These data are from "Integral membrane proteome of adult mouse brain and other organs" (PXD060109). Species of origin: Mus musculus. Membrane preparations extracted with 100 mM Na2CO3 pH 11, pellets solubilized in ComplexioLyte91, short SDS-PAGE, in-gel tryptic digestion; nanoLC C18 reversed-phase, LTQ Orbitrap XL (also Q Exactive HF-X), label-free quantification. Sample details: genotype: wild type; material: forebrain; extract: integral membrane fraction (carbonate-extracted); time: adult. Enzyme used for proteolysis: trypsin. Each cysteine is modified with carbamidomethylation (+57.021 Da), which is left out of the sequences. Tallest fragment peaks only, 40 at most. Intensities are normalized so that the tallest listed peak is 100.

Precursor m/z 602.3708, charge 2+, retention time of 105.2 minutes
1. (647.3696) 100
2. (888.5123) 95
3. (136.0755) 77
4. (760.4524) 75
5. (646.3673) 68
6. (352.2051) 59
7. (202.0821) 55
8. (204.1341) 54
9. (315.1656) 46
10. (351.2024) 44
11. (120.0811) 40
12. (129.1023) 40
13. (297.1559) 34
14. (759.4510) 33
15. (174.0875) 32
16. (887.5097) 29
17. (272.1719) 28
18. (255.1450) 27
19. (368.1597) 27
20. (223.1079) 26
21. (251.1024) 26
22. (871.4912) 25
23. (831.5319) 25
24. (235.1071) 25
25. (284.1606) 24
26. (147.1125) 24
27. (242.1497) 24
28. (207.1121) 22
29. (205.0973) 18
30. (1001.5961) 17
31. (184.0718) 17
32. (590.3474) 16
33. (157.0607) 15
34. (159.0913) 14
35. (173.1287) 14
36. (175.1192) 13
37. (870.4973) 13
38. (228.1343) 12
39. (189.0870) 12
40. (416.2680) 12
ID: TSLAPIIVYVK
Certainty: probable, 90%
Chemical formula: C58H98N12O15
Precursor mass error: -0.3 ppm
Cleavages seen: 3 of 10
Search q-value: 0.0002
From protein: Voltage-dependent L-type calcium channel subunit beta-2 (Cacnb2, Q8CC27)
Location: 383-393
Protein's organism: Mus musculus
Measured neutral mass: 1202.727 Da
Order taken from the database: T1-S2, L3-A4, P5-V10
Ions assigned:
129.1023 y1-H2O
136.0755 imm. Y
147.1125 y1
189.0870 b2
284.1606 b3-H2O
416.2680 y7++
831.5319 y7